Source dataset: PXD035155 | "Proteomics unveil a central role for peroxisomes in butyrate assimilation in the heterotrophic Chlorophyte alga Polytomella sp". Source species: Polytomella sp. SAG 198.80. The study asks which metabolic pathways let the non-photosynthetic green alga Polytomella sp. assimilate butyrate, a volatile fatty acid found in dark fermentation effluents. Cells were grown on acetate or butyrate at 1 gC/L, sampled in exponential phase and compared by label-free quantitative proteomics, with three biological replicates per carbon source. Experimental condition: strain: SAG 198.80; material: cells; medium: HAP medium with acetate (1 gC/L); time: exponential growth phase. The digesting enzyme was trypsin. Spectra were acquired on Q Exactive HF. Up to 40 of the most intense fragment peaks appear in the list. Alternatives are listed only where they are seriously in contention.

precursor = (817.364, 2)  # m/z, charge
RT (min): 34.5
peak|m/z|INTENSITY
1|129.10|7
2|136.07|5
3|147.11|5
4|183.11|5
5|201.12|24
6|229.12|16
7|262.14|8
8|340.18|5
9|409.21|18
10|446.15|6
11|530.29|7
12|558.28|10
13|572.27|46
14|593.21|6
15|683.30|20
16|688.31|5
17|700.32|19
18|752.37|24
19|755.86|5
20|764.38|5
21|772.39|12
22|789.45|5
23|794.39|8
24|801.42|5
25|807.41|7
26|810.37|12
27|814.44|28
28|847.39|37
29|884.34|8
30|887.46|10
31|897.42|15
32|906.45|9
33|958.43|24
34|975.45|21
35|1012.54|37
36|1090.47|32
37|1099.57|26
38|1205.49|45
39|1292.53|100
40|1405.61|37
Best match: EVLSDDQFQYFDK
P(correct): 99%
Could also be: none found
Modified residues: none; Cleavages seen: 11 of 12; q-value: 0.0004; Protein: GED domain-containing protein (PPAR00522_LOCUS9764, A0A7S0UVU4); Measured neutral mass: 1632.713 Da
Fragment annotation: 147.11 is y1 | 262.14 is y2 | 409.21 is y3 | 572.27 is y4 | 700.32 is y5 | 847.39 is y6 | 975.45 is y7 | 1090.47 is y8 | 1205.49 is y9 | 1292.53 is y10 | 1405.61 is y11 | 229.12 is b2 | 129.10 is y1-H2O | 683.30 is y5-NH3 | 958.43 is y7-NH3 | 201.12 is a2 | 446.15 is internal-SDDQ | 136.07 is Imm-Y